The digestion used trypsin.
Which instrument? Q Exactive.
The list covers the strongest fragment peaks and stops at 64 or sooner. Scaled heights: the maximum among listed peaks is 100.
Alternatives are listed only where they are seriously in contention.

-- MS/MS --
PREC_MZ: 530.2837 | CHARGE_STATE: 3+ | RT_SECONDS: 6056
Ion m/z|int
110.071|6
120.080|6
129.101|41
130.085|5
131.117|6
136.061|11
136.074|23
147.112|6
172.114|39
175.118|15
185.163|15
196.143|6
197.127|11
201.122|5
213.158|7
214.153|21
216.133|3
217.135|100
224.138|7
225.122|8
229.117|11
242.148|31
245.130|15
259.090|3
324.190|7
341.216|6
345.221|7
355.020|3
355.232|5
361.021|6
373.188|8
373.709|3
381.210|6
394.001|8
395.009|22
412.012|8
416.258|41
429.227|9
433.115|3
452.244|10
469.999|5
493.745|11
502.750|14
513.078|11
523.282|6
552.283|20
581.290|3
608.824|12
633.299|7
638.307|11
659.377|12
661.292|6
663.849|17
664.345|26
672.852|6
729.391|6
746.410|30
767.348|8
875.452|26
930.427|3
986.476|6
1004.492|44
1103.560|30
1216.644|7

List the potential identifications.
MLQLVEESKDAGIR
Estimated probability: 99%
Could also be: none

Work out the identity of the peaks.
y(1) (175.118), LV-CO internal (185.163), VE-CO internal (201.122), LV internal (213.158), LQ-CO internal (214.153), SK internal (216.133), a(2) (217.135), VE internal (229.117), LQ internal (242.148), b(2) (245.130), EE internal (259.090), QLV internal (341.216), y(3) (345.221), LQL internal (355.232), b(3) (373.188), y(7)++ (373.709), y(4) (416.258), y(8)-H2O++ (429.227), y(9)-H2O++ (493.745), y(9)++ (502.750), y(10)++ (552.283), y(11)++ (608.824), y(6) (659.377), y(12)-H2O++ (663.849), y(12)-NH3++ (664.345), y(12)++ (672.852), y(13)++ (729.391), y(7) (746.410), y(8) (875.452), y(9)-H2O (986.476), y(9) (1004.492), y(10) (1103.560), y(11) (1216.644)

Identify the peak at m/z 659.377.
m/z 659.377 is labelled y(6), which refers to the last 6 residues (KDAGIR), charge 1+.

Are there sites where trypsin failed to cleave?
1 altogether: after K9.